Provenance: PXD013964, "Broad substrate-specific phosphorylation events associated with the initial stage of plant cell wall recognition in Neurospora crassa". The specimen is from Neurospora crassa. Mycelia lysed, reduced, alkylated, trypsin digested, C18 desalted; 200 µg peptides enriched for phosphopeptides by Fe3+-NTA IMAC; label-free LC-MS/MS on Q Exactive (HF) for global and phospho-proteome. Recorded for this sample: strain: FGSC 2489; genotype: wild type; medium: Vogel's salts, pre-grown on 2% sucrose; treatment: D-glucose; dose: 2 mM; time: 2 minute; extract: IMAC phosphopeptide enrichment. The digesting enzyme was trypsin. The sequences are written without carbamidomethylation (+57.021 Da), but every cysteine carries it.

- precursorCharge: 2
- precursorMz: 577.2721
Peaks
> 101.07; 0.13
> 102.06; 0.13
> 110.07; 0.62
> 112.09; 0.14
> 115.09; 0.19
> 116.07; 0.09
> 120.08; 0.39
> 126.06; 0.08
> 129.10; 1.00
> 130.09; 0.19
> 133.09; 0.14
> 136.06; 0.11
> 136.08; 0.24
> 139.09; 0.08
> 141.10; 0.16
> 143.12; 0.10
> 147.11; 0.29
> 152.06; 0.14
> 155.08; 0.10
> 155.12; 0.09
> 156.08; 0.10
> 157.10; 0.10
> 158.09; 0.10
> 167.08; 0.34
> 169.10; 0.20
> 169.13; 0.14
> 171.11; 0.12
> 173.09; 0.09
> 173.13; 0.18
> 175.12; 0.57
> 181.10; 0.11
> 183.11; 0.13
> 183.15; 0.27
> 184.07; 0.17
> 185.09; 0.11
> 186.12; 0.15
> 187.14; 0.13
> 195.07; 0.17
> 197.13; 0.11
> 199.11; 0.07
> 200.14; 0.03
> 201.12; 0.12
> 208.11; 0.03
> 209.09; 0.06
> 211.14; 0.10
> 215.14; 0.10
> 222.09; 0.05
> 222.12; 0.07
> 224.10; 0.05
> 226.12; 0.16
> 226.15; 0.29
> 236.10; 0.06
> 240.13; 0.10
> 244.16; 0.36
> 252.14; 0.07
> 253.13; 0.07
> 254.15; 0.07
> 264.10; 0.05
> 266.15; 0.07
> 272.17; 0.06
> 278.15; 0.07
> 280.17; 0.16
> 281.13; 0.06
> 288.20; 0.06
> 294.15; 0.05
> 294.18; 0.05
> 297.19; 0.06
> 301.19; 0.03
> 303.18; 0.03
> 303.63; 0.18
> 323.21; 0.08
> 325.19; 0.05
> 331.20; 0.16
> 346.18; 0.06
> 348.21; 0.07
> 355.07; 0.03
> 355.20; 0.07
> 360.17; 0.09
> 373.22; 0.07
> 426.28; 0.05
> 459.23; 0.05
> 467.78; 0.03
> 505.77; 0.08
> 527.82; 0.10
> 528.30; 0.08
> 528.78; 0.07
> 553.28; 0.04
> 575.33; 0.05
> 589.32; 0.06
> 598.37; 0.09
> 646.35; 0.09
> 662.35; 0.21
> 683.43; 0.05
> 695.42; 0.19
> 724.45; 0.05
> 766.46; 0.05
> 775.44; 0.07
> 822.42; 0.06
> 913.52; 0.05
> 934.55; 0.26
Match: NS[Phospho]PLSMLSPK
Conf.: 0.90
PTMs: phosphorylation on S2; Chemical formula: C46H81N12O18PS; Calculated monoisotopic mass: 1152.5250 Da; Matched intensity: 22%; Cleavages seen: 6 of 9; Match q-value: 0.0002; Measured neutral mass: 1152.530 Da; Order taken from the database: N1-P3, M6-L7
Explained peaks: 129.10 is y1-H2O+, 130.09 is y1-NH3+, 147.11 is y1+, 184.07 is b2-H3PO4+, 226.15 is y2-H2O+, 244.16 is y2+, 281.13 is b3-H3PO4+, 331.20 is y3+, 575.33 is y5+, 662.35 is y6+, 775.44 is y7+